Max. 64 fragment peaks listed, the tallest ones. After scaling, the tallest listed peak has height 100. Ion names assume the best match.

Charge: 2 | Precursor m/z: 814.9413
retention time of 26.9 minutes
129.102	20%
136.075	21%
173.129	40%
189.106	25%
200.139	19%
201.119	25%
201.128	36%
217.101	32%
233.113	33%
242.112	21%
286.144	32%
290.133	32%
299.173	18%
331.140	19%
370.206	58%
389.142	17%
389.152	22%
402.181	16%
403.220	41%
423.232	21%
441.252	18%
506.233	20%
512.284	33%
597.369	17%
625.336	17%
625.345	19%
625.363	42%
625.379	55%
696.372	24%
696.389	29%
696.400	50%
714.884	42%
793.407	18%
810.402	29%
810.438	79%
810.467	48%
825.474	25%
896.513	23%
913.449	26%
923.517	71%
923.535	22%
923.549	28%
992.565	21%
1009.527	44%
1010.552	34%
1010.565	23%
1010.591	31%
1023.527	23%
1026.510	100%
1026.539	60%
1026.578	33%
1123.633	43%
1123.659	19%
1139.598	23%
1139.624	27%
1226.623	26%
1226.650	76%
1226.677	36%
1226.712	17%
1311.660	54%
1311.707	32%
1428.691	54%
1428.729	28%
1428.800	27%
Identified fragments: {"233.113": "y2 +DV", "290.133": "y3 +G", "403.220": "y4 +I", "506.233": "y5 +C", "1428.729": "y15", "714.884": "y15²⁺", "825.474": "b9", "896.513": "b10 +A", "1010.565": "b11 +N", "1123.659": "b12 +L", "1226.650": "b13 +C", "992.565": "b11-H2O", "173.129": "a2", "242.112": "internal PGS", "299.173": "internal LAN", "370.206": "internal PGSK", "402.181": "internal ANLC", "512.284": "internal PGSKAA"}
What it could be:
1. VTPGSKAALANLCIGDV	99%
Mods: none | Elemental formula: C70H121N19O23S | Monoisotopic mass: 1627.8603 Da | Matched intensity: 27% | Cleavages seen: 8 of 16 | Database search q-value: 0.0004 | Taxon: Homo sapiens | Measured neutral mass: 1627.868 Da

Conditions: Source organism: Homo sapiens. Experimental condition: run type: fraction series; strain: IHW09090; material: HLA-homozygous B lymphoblastoid cells; medium: RPMI with 15% fetal bovine serum and sodium pyruvate; extract: HLA-DQ-bound peptides (SPVL3 antibody affinity eluate); fraction: RP-HPLC fraction 23. Protease treatment was omitted before the peptides were measured. Spectra were acquired on TripleTOF 5600.